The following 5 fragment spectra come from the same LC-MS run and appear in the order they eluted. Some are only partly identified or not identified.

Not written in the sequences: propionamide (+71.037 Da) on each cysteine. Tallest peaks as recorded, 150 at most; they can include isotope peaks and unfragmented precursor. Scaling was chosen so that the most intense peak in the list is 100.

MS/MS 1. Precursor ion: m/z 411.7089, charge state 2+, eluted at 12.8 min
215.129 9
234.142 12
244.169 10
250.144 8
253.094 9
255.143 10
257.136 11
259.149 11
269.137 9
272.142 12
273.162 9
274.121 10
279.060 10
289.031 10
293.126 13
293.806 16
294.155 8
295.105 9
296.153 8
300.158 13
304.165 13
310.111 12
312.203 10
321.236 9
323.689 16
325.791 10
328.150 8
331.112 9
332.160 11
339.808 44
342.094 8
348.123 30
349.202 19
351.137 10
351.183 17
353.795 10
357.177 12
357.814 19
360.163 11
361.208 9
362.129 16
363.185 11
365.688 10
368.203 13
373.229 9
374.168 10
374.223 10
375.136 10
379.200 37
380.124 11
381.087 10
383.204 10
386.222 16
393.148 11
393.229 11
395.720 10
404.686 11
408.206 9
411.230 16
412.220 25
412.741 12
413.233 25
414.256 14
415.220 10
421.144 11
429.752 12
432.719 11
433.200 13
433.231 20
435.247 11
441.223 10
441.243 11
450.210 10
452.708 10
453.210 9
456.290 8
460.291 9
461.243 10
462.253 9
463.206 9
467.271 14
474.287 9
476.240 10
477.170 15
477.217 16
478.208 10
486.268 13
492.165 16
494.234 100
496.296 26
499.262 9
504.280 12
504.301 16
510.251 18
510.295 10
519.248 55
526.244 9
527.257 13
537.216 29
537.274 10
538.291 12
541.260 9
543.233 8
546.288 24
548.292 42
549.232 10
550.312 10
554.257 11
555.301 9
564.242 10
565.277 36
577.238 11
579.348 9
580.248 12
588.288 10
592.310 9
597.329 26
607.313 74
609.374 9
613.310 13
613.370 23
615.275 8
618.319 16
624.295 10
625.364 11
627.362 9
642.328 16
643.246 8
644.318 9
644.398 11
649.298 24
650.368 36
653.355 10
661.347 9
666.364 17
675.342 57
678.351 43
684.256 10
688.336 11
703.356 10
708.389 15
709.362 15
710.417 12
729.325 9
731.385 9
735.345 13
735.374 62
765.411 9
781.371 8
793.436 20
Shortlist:
- FGVQTDR	very low, 30%
- FGVQSER	very low, 25%
- SGAIDMTK	very low, 20%
Peak labels for the first candidate:
y4 519.248
y5 +V 618.319
y6 +G 675.342
b3 +FGV 304.165
y3-17 374.168

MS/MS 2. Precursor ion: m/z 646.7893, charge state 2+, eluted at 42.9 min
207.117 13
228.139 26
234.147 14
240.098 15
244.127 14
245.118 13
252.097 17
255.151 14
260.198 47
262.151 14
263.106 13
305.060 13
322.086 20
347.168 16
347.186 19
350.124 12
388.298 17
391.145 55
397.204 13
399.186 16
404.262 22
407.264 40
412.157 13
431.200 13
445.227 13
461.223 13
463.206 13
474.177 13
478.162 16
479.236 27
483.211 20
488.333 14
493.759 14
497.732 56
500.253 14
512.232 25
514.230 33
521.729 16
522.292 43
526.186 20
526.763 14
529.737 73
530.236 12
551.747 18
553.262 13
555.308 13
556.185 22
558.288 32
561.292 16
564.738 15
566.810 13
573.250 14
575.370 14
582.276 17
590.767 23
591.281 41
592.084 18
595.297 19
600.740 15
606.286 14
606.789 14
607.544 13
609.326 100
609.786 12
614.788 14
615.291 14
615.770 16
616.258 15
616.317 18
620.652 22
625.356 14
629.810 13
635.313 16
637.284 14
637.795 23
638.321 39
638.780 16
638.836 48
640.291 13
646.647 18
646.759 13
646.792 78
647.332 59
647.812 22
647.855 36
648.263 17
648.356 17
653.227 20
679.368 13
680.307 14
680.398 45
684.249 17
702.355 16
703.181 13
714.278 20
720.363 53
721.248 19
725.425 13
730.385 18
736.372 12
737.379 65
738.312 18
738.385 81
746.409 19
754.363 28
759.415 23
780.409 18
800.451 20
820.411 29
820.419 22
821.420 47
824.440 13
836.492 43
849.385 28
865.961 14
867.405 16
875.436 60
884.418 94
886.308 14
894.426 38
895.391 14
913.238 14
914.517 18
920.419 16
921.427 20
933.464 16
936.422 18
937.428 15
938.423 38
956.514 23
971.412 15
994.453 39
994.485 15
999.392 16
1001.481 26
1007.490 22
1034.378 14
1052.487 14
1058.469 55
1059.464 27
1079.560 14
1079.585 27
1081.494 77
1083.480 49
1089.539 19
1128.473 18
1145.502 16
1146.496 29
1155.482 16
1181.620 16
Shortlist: none found

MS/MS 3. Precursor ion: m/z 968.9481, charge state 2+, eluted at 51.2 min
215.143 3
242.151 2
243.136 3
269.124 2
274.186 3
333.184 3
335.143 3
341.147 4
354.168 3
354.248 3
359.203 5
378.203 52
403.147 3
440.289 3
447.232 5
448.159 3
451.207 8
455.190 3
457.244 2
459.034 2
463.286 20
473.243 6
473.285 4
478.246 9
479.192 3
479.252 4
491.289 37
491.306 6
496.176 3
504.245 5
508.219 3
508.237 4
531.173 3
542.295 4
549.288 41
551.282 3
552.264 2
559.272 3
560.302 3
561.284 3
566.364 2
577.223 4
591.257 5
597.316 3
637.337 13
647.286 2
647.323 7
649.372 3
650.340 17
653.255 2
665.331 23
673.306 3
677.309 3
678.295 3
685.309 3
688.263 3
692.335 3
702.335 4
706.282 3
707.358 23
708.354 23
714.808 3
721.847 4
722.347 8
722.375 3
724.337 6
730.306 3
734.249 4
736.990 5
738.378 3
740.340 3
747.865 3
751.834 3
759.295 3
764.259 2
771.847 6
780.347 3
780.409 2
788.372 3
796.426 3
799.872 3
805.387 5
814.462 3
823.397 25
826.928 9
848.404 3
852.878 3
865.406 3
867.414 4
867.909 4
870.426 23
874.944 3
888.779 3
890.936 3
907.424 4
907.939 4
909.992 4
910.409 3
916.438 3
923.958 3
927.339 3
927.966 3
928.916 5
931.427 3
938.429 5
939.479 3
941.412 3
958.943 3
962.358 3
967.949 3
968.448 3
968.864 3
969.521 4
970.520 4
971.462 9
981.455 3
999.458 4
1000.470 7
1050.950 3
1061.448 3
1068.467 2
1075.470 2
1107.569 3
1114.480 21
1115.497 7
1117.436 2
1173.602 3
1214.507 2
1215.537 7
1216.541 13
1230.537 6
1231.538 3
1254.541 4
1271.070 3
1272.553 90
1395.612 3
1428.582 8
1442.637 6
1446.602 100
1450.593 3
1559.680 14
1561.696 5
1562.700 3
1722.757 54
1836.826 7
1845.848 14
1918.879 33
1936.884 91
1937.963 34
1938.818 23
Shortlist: unidentified

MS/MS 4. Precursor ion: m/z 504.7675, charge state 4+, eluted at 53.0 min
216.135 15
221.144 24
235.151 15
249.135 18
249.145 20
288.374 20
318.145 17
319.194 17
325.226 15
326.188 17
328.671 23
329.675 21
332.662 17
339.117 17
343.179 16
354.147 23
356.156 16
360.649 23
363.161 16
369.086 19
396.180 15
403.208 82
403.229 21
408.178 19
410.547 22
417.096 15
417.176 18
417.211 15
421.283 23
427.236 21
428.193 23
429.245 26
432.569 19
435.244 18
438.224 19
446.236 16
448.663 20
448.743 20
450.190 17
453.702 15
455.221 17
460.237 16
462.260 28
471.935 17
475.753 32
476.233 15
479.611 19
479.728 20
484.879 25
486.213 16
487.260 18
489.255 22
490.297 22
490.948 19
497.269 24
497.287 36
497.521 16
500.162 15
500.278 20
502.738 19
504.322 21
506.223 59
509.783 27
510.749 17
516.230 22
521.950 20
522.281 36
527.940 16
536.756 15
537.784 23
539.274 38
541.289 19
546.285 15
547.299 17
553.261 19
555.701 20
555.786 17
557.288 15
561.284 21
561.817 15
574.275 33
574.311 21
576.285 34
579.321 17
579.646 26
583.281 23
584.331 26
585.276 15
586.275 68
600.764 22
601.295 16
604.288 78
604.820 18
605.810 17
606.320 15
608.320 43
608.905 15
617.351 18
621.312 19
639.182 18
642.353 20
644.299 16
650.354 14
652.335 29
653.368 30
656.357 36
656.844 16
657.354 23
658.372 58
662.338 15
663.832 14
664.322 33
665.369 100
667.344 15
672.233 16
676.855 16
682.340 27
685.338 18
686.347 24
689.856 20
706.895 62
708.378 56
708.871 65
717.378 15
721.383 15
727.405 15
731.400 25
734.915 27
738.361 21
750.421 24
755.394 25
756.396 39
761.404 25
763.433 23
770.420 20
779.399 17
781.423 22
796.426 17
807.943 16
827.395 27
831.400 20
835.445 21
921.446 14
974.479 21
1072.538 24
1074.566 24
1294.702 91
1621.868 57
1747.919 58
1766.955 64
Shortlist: no peptide assigned

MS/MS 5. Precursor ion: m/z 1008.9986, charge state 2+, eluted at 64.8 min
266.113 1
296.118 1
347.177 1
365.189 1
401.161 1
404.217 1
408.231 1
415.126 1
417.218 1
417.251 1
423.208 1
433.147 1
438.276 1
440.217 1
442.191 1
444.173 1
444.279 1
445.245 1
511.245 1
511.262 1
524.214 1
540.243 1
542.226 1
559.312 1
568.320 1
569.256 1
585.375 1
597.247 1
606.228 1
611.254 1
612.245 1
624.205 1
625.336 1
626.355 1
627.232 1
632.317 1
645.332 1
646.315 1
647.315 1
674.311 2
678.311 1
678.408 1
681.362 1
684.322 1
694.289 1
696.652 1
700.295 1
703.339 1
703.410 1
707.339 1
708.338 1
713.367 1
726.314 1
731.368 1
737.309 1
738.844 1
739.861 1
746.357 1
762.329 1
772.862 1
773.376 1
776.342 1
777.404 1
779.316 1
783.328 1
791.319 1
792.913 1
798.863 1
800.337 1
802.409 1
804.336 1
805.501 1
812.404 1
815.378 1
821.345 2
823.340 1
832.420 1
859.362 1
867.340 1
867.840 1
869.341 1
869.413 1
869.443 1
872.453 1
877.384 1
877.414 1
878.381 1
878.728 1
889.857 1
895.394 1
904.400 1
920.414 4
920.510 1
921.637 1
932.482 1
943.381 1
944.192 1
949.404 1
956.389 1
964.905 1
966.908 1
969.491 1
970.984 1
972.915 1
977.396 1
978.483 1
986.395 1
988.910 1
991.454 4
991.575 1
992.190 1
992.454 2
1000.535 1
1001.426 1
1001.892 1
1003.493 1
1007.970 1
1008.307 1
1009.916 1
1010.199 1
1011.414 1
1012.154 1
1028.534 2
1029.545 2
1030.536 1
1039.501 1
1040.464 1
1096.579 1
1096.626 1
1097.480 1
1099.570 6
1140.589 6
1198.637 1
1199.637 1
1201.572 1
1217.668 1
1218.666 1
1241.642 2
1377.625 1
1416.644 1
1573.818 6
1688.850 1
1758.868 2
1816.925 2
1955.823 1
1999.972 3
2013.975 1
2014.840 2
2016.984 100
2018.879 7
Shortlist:
- EECPVFTPPGGETLDQVK	low, 60%
Peak labels:
y6 703.410
y11 1140.589
y12 +T 1241.642
y15^2 +PVF 792.913
y16 +C 1758.868
b3 +EEC 433.147
b6 +PVF 776.342
b7 +T 877.384
y8-17 872.453
b3-18 415.126
b5-18 611.254
b7-18 859.362

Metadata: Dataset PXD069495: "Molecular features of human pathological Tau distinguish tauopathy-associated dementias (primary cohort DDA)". Sample source (organism): Homo sapiens. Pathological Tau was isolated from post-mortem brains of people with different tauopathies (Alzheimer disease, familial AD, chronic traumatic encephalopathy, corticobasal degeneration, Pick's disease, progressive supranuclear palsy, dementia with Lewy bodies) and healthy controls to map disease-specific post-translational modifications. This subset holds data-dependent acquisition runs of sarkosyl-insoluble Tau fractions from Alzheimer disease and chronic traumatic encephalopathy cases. Enzyme: trypsin. Acquisition instrument: timsTOF Pro.